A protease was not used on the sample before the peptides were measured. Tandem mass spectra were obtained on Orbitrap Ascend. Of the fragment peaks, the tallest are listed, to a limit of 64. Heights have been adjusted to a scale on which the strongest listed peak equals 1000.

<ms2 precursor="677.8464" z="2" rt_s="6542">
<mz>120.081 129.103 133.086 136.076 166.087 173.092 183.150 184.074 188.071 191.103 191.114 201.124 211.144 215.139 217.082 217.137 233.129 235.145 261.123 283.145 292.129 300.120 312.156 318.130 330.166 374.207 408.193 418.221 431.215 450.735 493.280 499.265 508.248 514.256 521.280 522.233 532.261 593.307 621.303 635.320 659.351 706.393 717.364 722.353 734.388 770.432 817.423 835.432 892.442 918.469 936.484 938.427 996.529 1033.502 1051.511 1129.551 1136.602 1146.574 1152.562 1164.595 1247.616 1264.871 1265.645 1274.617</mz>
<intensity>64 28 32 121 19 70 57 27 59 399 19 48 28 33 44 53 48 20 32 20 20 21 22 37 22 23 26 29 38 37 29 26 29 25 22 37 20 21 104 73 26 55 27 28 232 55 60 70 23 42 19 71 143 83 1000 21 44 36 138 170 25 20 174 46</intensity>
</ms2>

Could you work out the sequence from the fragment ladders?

The 2+ precursor ion, m/z 677.8464, has neutral mass 1353.678 Da.

Take a proton (1.007) as the start and read the b series from the N-terminus:
b2 211.144: +210.137 = tentatively L/I + P, order unknown
b3 374.207: +163.063 = Y
b4 521.280: +147.073 = F
b5 635.320: +114.040 = N
b6 734.388: +99.068 = V
b7 835.432: +101.044 = T
b8 936.484: +101.052 = T
b9 1051.511: +115.027 = D
b10 1164.595: +113.084 = L/I
b11 1265.645: +101.050 = T
Delta (MH+ - H2O - last b): 71.03 = A

Reading, N- to C-terminus: [gap 210.137]YFNVTTDLTA (unresolved stretches are given as masses). L is written for L/I.

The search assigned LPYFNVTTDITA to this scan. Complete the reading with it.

210.137: LP, 210.137 by calculation
Total: 1353.682 Da calculated, 1353.678 Da from the precursor.

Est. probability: 98%
Fragment annotation: [(191.10, "y2"), (211.14, "b2"), (374.21, "b3"), (521.28, "b4"), (635.32, "b5"), (734.39, "b6"), (835.43, "b7"), (936.48, "b8"), (1051.51, "b9"), (1164.60, "b10"), (1265.65, "b11"), (173.09, "y2-H2O"), (717.36, "b6-NH3"), (817.42, "b7-H2O"), (918.47, "b8-H2O"), (1033.50, "b9-H2O"), (1146.57, "b10-H2O"), (183.15, "a2"), (493.28, "a4"), (706.39, "a6"), (1136.60, "a10"), (201.12, "internal VT"), (215.14, "internal IT"), (217.08, "internal TD"), (233.13, "internal PY-CO"), (261.12, "internal PY"), (300.12, "internal TTD-H2O"), (312.16, "internal TDI-H2O"), (318.13, "internal TTD"), (330.17, "internal TDI"), (408.19, "internal PYF"), (431.22, "internal TTDI"), (522.23, "internal PYFN"), (621.30, "internal PYFNV"), (722.35, "internal PYFNVT"), (120.08, "F immonium"), (136.08, "Y immonium")]